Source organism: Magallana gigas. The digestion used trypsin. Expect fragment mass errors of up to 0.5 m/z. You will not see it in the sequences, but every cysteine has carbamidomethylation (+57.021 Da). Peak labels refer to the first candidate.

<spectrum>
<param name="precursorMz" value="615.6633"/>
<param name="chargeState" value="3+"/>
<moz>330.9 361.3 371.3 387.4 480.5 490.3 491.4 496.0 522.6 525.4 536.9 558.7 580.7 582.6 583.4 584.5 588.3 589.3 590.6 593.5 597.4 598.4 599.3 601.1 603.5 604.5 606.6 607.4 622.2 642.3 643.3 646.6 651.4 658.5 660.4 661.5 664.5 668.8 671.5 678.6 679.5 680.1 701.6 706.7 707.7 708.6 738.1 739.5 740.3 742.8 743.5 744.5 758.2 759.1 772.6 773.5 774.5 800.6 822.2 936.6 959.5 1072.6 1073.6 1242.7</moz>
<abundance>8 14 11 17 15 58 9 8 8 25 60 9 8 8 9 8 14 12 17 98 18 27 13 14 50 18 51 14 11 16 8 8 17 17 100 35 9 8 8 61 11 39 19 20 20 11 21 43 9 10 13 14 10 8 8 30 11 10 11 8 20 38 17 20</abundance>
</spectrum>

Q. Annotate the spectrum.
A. 361.3 -> y3, 490.3 -> y4, 603.5 -> y5, 660.4 -> y6, 330.9 -> y6^2, 773.5 -> y7, 387.4 -> y7^2, 525.4 -> y9^2, 582.6 -> y10^2, 738.1 -> y13^2, 371.3 -> b4, 959.5 -> b9, 480.5 -> b9^2, 1072.6 -> b10, 536.9 -> b10^2, 593.5 -> b11^2, 1242.7 -> b12, 622.2 -> b12^2, 678.6 -> b13^2, 491.4 -> y4 iso1, 604.5 -> y5 iso1, 661.5 -> y6 iso1, 774.5 -> y7 iso1, 1073.6 -> b10 iso1

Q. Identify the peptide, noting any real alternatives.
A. LAGEPTLNYLLGIEEGR (99%)

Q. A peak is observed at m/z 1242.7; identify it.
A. It is b12 at m/z 1242.7: the first 12 residues (LAGEPTLNYLLG), charge 1+.